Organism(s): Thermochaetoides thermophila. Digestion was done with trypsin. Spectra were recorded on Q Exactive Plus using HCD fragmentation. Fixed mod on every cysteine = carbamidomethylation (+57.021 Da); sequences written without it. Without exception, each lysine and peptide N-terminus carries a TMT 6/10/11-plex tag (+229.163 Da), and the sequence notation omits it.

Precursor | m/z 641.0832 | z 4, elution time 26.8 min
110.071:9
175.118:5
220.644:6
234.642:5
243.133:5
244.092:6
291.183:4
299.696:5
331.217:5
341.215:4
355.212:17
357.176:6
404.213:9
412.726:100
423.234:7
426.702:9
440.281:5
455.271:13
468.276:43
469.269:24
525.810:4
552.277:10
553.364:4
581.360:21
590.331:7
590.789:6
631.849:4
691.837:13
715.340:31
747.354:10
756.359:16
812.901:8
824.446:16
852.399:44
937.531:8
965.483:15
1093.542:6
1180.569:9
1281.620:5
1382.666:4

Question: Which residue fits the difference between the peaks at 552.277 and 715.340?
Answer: Taking the difference yields 163.063, in agreement with tyrosine (Y), residue mass 163.063.

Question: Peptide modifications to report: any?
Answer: The answer is no.

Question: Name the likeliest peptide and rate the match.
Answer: THLQDLIETTSQIHYETFR (99%)

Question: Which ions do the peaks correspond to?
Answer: 175.118 = y1 +R; 423.234 = y3 +TF; 552.277 = y4 +E; 715.340 = y5 +Y; 852.399 = y6 +H; 426.702 = y6++; 965.483 = y7 +I; 1093.542 = y8 +Q; 1180.569 = y9 +S; 590.789 = y9++; 1281.620 = y10 +T; 1382.666 = y11 +T; 691.837 = y11++; 756.359 = y12++ +E; 812.901 = y13++ +I; 331.217 = b1 +T; 468.276 = b2 +H; 234.642 = b2++; 581.360 = b3 +L; 291.183 = b3++; 355.212 = b4++ +Q; 824.446 = b5 +D; 412.726 = b5++; 937.531 = b6 +L; 469.269 = b6++; 525.810 = b7++ +I; 590.331 = b8++ +E; 747.354 = y12-H2O++; 404.213 = b5-NH3++; 631.849 = b9-H2O++; 440.281 = a2; 553.364 = a3; 243.133 = internal-IE; 244.092 = internal-QD; 357.176 = internal-LQD; 110.071 = H immonium

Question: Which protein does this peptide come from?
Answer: Putative GTP binding protein (CTHT_0001700, G0RZ49, Chaetomium thermophilum), residues 279 to 297.

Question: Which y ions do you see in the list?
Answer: y1, y3, y4, y5, y6, y7, y8, y9, y10, y11, y12 and y13.